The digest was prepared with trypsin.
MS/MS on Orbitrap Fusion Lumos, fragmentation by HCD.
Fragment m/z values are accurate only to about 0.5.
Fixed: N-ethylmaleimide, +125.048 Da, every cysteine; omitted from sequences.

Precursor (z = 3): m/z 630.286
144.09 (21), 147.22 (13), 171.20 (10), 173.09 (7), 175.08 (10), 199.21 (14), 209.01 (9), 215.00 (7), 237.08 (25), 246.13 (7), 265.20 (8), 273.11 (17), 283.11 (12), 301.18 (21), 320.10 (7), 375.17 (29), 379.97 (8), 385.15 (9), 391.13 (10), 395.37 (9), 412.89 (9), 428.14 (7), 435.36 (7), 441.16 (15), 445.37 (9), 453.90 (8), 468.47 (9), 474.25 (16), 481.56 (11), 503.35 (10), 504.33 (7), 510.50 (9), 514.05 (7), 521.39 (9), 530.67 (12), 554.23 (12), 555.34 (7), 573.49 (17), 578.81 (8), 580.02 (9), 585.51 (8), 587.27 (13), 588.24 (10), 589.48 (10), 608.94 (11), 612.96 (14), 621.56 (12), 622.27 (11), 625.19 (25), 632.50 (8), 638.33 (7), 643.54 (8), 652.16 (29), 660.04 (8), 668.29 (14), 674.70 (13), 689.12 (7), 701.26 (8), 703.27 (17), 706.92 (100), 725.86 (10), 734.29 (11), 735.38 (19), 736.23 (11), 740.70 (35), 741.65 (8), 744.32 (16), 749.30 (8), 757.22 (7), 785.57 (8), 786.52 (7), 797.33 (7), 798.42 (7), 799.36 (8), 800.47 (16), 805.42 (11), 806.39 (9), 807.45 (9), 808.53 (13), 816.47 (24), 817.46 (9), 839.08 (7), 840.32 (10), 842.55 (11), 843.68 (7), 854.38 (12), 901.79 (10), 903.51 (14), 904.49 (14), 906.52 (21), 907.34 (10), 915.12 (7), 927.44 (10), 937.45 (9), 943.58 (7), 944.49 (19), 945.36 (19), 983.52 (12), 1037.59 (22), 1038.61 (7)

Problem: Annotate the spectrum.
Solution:
  375.17 y2 +CK
  474.25 y3 +V
  587.27 y4 +L
  734.29 y5 +M(+15.99)
  805.42 y6 +A
  906.52 y7 +T
  453.90 y7^2
  175.08 b2 +SS
  441.16 b4 +EH
  554.23 b5 +I
  797.33 b7 +NE
  854.38 b8 +G
  983.52 b9 +E
  147.22 y1 or a2
  668.29 b6 or y11^2
  907.34 y7 iso1

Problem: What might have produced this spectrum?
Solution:
#1 SSEHINEGETAM(+15.99)LVCK - 99%

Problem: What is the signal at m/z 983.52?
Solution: m/z 983.52 is due to b9, that is, the first 9 residues (SSEHINEGE), charge 1+.

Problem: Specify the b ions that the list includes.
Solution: b2, b4, b5, b7, b8 and b9.

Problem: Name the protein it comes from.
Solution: Basigin (BSG, P35613, Homo sapiens), residues 228 to 243.